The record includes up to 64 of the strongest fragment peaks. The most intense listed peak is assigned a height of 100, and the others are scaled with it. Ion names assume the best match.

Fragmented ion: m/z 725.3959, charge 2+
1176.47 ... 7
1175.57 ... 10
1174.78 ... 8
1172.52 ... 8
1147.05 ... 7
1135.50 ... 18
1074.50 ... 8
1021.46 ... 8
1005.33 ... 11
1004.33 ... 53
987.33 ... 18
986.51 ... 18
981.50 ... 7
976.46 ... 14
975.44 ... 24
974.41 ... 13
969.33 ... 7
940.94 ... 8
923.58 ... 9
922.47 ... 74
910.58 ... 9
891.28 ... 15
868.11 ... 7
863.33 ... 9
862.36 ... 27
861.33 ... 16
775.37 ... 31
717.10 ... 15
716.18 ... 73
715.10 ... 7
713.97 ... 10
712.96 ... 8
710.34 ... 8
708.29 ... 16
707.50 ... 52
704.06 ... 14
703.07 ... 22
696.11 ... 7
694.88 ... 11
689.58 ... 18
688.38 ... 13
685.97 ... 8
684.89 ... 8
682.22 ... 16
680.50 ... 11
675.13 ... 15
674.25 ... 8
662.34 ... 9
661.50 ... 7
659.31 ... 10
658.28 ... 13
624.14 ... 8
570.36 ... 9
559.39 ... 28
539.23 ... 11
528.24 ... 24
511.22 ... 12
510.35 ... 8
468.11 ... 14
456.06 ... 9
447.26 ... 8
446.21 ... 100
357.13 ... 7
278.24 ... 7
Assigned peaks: {"278.24": "y2 +PR(+6)", "446.21": "y4 +PA", "559.39": "y5 +L", "688.38": "y6 +E", "775.37": "y7 +S", "922.47": "y8 +F", "1021.46": "y9 +V", "1135.50": "y10 +N", "528.24": "b5", "891.28": "b8 +FSE", "1004.33": "b9 +L", "1172.52": "b11 +PA", "511.22": "b5-NH3", "658.28": "b6-NH3", "986.51": "b9-H2O", "987.33": "b9-NH3", "716.18": "parent-H2O++", "447.26": "y4 isotope", "923.58": "y8 isotope", "1005.33": "b9 isotope"}
Potential peptides:
#1 TNVNVFSELPAPR(+6) [99%]
Modifications: a heavy SILAC label on R13
Elemental formula: C58[13C]6H102N18O20
Theoretical neutral mass: 1448.7719 Da
Precursor mass error: +3.7 ppm
Share of listed intensity explained: 51%
Bonds covered: 8 of 12
Organism: Mus musculus
Measured neutral mass: 1448.777 Da
Order taken from the database: T1-V3, P10-A11, P12-R13

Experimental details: The sample was sourced from Mus musculus. Recorded for this sample: strain: TtT/GF; material: cultured cells; silac mix: vehicle (light) and SB431542 TGFβ receptor I inhibitor (heavy); fraction: fraction 9. Cleavage enzyme: trypsin. Analysis was carried out on LTQ Orbitrap. Fragment masses are of low resolution, good to about 0.5 m/z.